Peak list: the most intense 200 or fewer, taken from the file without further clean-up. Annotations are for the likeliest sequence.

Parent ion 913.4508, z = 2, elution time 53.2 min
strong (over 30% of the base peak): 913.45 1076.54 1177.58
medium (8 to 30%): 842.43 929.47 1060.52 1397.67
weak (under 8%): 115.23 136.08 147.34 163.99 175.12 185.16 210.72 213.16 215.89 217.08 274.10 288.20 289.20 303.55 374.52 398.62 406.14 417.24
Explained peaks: 913.45 [precursor^2+]; 1177.58 [y10]; 1076.54 [y9]; 842.43 [y7]; 1397.67 [y12]; 929.47 [y8]; 417.24 [y3]; 274.10 [internal-SEG]; 185.16 [a2]; 288.20 [y2]; 175.12 [y1]; 213.16 [b2]; 217.08 [internal-SE]; 136.08 [imm(Y)]; 289.20 [y2 isotope]
Peptide: LVSEGYTFSPNVDELR
Match confidence: 99%
PTMs: none; Precursor error: -1.3 ppm; Explained intensity: 94%; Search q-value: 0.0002; Source protein: Peptidase S59 domain-containing protein (CHLRE_02g086887v5, A0A2K3E0Z7); Protein's organism: Chlamydomonas reinhardtii

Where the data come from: The sample was sourced from Chlamydomonas reinhardtii. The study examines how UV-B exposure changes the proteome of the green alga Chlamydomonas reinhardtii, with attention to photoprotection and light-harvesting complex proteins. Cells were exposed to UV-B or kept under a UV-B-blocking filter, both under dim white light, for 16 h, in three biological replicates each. Sample conditions: material: cells, membrane-enriched pellet; treatment: UV-B; time: 16 h; medium: High Salt Medium. The proteins were cleaved with trypsin. Acquired on Q Exactive HF.